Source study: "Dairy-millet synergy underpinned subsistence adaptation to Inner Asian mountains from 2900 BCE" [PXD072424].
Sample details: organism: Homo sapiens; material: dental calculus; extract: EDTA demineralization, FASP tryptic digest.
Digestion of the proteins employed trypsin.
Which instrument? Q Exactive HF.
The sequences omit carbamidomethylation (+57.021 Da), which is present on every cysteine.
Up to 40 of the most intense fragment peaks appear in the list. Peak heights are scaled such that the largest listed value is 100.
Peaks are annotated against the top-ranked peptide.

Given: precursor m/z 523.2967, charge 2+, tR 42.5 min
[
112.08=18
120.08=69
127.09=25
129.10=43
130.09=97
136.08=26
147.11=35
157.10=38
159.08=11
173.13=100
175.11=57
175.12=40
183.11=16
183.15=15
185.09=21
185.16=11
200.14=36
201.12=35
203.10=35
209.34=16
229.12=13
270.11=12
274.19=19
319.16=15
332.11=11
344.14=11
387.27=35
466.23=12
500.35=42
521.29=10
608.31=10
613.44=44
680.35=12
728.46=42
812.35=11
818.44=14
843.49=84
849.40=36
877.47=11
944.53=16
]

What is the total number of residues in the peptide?
9 amino acid residues.

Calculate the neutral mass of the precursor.
A neutral mass of 1044.579 Da follows from (m/z − 1.00728) × 2.

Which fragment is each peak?
y1 175.12, y2 274.19, y3 387.27, y4 500.35, y5 613.44, y6 728.46, y7 843.49, y8 944.53, b2 203.10, b2-H2O 185.09, a2 175.11, int. TN[+0.9840]D 332.11, int. N[+0.9840]DL 344.14

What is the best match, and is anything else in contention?
TTN[+0.9840]DLLLVR, secure, 99%

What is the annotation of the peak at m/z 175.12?
The identity of the m/z 175.12 peak is y1: the last residue (R), charge 1+.

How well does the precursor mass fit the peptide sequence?
Theory gives m/z 523.2980; the error is then -2.6 ppm.